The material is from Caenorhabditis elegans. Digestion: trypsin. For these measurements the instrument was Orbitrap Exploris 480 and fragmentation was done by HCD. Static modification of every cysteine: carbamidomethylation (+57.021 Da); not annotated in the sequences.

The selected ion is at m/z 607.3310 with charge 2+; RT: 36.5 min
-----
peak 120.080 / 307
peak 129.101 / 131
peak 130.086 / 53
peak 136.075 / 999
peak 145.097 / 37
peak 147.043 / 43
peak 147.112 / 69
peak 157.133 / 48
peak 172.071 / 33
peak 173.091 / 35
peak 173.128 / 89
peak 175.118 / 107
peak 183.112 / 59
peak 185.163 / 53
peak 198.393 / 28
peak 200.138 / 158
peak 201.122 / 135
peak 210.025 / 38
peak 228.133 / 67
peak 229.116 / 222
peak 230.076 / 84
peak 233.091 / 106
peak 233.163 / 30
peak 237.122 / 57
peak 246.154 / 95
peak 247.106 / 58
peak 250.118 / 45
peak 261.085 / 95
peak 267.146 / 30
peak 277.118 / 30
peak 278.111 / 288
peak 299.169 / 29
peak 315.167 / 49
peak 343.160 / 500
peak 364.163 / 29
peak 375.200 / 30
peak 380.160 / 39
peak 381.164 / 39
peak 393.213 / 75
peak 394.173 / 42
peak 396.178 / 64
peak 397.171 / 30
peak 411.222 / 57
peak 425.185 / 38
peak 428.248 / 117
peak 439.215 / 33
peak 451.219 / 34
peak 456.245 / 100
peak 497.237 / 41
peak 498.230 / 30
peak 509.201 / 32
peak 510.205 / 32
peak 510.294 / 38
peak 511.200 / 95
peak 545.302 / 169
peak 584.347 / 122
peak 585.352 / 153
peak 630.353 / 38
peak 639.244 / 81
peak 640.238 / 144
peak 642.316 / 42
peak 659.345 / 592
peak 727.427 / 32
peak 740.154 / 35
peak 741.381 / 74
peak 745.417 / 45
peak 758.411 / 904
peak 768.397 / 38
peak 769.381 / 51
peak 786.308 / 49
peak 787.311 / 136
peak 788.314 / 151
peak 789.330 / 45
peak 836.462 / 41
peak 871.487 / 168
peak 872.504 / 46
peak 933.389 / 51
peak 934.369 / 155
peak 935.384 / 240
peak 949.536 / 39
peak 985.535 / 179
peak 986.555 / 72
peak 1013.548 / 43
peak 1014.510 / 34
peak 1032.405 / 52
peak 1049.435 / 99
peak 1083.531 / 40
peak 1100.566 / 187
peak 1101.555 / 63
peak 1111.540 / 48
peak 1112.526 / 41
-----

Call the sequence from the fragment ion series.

Precursor m/z = 607.3310, charge = 2+, neutral mass = 1212.647 Da.

y ladder as read from the C-terminus, with water plus a proton (19.018) as the base:
y1 175.118: +156.100 = R
y2 246.154: +71.036 = A
y3 375.200: +129.046 = E
y5 545.302: +170.102 = tentatively A + V, or G + L/I, order unknown
y6 659.345: +114.043 = N
y7 758.411: +99.066 = V
y8 871.487: +113.076 = L/I
y9 985.535: +114.048 = N
y10 1100.566: +115.031 = D
Subtracting the last y ion from MH+: 113.09 = L/I

b series from the N-terminal end, starting value H+ (1.007):
b2 229.116: +228.109 = tentatively D + L/I, or E + V, or M + P, order unknown
b3 343.160: +114.044 = N
b4 456.245: +113.085 = L/I

The steps fix LDNLVN(170.102 Da)EAR, where a mass stands for residues that they leave open. Read L as L or I.

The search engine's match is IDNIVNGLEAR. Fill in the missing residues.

Gap 170.102 -> GL (170.106)
Whole peptide: calculated 1212.646 Da, measured 1212.647.

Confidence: very high
Matched peaks: 175.12 = y_1 | 246.15 = y_2 | 375.20 = y_3 | 545.30 = y_5 | 659.35 = y_6 | 758.41 = y_7 | 871.49 = y_8 | 985.54 = y_9 | 1100.57 = y_10 | 229.12 = b_2 | 343.16 = b_3 | 456.25 = b_4 | 642.32 = y_6-NH3 | 741.38 = y_7-NH3 | 1083.53 = y_10-NH3 | 439.22 = b_4-NH3 | 201.12 = a_2 | 315.17 = a_3 | 428.25 = a_4